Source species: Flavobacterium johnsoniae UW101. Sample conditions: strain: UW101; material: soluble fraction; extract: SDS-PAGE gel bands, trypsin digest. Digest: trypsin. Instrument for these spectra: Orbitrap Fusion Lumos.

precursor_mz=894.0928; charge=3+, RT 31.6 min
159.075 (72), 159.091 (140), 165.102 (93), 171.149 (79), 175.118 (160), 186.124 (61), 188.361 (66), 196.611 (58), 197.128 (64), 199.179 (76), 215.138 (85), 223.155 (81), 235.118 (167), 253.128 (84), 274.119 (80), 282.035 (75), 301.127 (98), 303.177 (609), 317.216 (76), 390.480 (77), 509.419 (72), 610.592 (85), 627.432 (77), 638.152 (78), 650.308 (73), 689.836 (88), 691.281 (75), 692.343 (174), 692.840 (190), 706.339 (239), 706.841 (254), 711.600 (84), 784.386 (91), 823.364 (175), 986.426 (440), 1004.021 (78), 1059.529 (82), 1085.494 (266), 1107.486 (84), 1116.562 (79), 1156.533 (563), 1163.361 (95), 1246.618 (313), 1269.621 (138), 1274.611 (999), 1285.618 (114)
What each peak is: y1 175.12; y2 303.18; y7 823.36; y8 986.43; y9 1085.49; y10 1156.53; y11 1269.62; b2 274.12; b11 1274.61; b12²⁺ 706.34; a11 1246.62; int. PV 197.13; b12²⁺ 13C 706.84
Match: IC(+57.02)EAFRPVTAEHIAVYGAYNDQR
Probability correct: 0.90
Other possibilities: none
Modifications: carbamidomethylation on C2; Formula: C118H178N34O36S; Precursor mass error: -11.1 ppm; Share of listed intensity explained: 59%; Bonds covered: 9 of 22; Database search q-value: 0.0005; Protein's organism: Flavobacterium johnsoniae; Neutral mass: 2679.257 Da